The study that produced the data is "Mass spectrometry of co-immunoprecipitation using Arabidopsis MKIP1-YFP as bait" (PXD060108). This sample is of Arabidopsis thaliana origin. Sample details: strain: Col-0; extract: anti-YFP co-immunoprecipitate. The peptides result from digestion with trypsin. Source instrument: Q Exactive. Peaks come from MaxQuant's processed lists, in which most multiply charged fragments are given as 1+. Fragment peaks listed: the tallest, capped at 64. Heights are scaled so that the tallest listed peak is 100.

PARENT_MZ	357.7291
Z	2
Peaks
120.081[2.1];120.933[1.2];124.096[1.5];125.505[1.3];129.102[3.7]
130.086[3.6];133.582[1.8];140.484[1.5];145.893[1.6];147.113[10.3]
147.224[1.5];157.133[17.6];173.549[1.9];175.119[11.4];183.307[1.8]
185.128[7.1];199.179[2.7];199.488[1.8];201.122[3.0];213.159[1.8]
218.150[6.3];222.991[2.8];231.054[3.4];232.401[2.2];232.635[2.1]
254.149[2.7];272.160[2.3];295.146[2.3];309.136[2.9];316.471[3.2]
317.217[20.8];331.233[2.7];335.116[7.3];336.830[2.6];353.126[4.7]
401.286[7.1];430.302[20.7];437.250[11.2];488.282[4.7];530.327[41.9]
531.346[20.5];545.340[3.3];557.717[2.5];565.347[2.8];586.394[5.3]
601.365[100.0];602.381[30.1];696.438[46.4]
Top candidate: LAAQLAK
Estimated probability: 90%
Runners-up: none
Modified residues: none; Calculated monoisotopic mass: 713.4436 Da; Intensity explained: 44%; Bonds covered: 5 of 6; Stretches of unproven order: A3-Q4
Ions assigned:
- y1, 147.113
- y2, 218.150
- y3, 331.233
- y5, 530.327
- y6, 601.365
- b2, 185.128
- y1-H2O, 129.102
- y1-NH3, 130.086
- y2-NH3, 201.122
- a2, 157.133